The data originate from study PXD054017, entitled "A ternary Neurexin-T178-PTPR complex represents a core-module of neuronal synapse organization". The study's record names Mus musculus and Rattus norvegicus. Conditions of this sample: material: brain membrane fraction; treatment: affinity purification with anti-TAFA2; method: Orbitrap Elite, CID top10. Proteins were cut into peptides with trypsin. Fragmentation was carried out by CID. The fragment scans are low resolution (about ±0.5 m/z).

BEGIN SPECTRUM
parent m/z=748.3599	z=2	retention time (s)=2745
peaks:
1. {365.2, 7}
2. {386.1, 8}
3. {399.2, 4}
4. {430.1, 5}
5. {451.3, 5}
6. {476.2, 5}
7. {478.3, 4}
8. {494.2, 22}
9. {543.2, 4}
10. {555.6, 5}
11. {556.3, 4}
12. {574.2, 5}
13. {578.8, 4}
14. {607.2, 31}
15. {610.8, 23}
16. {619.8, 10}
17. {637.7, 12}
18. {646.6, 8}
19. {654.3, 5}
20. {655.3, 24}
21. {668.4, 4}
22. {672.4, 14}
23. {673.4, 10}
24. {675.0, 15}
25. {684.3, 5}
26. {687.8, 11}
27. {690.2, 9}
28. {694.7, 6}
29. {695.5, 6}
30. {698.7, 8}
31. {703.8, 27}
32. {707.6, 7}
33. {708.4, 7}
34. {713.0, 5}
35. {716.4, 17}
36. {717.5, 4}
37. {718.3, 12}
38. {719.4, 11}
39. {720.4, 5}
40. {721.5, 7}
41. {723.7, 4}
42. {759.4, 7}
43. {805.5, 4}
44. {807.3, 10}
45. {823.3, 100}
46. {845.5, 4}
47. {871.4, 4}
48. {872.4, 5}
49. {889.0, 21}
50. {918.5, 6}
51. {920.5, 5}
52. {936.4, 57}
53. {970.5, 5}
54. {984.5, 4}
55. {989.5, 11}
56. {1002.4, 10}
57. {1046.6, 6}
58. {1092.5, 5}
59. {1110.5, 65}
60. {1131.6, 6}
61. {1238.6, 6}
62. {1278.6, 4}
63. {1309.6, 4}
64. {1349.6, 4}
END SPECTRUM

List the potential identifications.
VSAQC(+71.04)LSEIEM(+15.99)AK
Match probability: 90%
Competing matches: none close

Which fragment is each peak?
y3+ at 365.2 | b4+ at 386.1 | y4-H2O+ at 476.2 | y4+ at 494.2 | b5-NH3+ at 543.2 | y5+ at 607.2 | y10-H2O++ at 610.8 | y10++ at 619.8 | b6-H2O+ or y11++ at 655.3 | y12++ at 698.7 | y6-H2O+ at 718.3 | y7+ at 823.3 | b8-H2O+ at 871.4 | b8-NH3+ at 872.4 | y8-H2O+ at 918.5 | y8+ at 936.4 | b9-H2O+ at 984.5 | b9+ at 1002.4 | y9-H2O+ at 1092.5 | y9+ at 1110.5 | b10+ at 1131.6 | y10+ at 1238.6 | b11+ at 1278.6 | y11+ at 1309.6 | b12+ at 1349.6

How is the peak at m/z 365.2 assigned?
At m/z 365.2 the ion is y3+, which denotes the last 3 residues (MAK), charge 1+.

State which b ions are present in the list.
b4, b9, b10, b11 and b12.

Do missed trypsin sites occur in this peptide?
It has none.

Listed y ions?
y3, y4, y5, y7, y8, y9, y10, y11 and y12.